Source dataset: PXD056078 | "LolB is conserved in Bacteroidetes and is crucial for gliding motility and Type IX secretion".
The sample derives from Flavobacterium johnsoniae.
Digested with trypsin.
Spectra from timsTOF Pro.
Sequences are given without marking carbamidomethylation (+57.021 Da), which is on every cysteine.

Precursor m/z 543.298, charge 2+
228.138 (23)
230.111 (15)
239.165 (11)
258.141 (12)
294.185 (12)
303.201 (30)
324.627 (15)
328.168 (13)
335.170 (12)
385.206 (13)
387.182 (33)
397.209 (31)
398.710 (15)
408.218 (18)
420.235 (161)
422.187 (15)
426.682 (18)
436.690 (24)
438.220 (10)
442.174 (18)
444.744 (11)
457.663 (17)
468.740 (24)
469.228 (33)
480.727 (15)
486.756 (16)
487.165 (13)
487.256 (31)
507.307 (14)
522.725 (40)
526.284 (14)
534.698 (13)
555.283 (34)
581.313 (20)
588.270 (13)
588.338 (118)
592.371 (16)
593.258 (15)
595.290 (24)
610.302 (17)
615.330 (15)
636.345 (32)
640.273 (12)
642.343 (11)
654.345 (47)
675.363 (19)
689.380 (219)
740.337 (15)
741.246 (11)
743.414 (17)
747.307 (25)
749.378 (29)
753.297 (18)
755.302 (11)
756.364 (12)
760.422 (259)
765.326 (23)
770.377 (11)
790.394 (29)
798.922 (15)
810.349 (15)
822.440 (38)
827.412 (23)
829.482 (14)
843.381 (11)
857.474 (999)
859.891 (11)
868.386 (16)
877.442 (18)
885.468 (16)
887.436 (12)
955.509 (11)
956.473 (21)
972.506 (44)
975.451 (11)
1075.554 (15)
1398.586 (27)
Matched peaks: y3 +VGK 303.201 | y6 +GVE 588.338 | y7 +T 689.380 | y8 +A 760.422 | y9 +P 857.474 | y10 +D 972.506 | y10^2+ 486.756 | b4 397.209 | b6 +TG 555.283 | b7 +V 654.345 | y9-H2O^2+ 420.235 | b7-H2O 636.345 | internal-GVEV 385.206
Rank 1: IDPATGVEVGK
Certainty: very strong
Mods: none
Formula: C47H80N12O17
Bond coverage: 8 of 10
Measured neutral mass: 1084.581 Da
Stretches of unproven order: V9-K11